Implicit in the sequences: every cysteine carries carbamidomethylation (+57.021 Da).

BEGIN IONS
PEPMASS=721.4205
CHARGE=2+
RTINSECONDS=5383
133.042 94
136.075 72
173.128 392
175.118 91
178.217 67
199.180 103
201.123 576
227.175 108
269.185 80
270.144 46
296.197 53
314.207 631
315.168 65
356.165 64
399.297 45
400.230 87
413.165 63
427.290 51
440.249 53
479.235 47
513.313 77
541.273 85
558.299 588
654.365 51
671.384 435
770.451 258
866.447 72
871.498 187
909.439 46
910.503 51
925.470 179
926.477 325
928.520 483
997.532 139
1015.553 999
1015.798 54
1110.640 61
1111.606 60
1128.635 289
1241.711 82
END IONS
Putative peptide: SIILSGTVLPSAQR, probability 0.50; SILLSGTVLPSAQR, probability 0.50
Leucine and isoleucine cannot be told apart here.
Identified fragments (top candidate): {"175.12": "y(1)+ +R", "558.30": "y(5)+", "671.38": "y(6)+ +L", "770.45": "y(7)+ +V", "871.50": "y(8)+ +T", "928.52": "y(9)+ +G", "1015.55": "y(10)+ +S", "1128.64": "y(11)+ +L", "1241.71": "y(12)+ +I", "201.12": "b(2)+ +SI", "314.21": "b(3)+ +I", "427.29": "b(4)+ +L", "541.27": "y(5)-NH3+", "910.50": "y(9)-H2O+", "997.53": "y(10)-H2O+", "1111.61": "y(11)-NH3+", "296.20": "b(3)-H2O+", "173.13": "a(2)+", "399.30": "a(4)+", "199.18": "int. II-CO", "227.18": "int. II"}

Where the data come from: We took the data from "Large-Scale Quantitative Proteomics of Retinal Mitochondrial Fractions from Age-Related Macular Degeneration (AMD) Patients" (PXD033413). Sample origin: Homo sapiens. Sample details: material: retinal pigment epithelium, organelle-enriched fraction; clinical group: early AMD (Minnesota Grading System stage 2). The sample was digested using trypsin. Data acquired on Orbitrap Fusion Lumos.